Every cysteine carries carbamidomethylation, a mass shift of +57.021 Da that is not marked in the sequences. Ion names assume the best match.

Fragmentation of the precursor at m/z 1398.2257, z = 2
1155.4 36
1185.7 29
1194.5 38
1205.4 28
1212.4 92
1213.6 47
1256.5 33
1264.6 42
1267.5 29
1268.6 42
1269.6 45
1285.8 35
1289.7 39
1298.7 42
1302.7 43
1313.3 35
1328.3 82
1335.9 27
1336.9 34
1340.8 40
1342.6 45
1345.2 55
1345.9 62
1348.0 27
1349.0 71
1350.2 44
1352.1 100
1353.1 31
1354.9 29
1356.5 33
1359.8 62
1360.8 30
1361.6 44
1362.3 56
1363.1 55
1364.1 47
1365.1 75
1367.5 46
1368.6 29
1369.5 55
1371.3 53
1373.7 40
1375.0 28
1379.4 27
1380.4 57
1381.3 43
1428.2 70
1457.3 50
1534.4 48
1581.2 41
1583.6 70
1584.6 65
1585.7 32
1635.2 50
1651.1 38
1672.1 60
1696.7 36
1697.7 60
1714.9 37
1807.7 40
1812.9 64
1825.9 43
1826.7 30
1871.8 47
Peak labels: y10 1155.4, y11 +L 1268.6, y13 +WE 1583.6, y14 +L 1696.7, y15 +E 1825.9, y24(2+) 1313.3, y13+i 1584.6, y15+i 1826.7
Putative peptide: GILVASDSGAVELWELDENETLIVSK(+8)
How sure: 70%
Competing matches: none
Neutral mass: 2794.437 Da

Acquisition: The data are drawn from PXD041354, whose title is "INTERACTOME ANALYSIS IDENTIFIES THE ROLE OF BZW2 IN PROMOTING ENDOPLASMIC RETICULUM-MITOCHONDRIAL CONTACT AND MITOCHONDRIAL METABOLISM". Source organism: Homo sapiens. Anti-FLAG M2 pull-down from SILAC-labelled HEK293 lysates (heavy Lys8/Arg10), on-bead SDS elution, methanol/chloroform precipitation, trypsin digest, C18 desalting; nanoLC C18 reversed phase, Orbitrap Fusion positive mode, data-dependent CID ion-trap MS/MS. Experimental condition: strain: HEK293; material: cells; genotype: stable BZW2 expression; extract: anti-FLAG immunoprecipitation. The digest was prepared with trypsin. Mass spectrometer: Orbitrap Fusion. Fragmentation method: CID. Expect fragment mass errors of up to 0.5 m/z.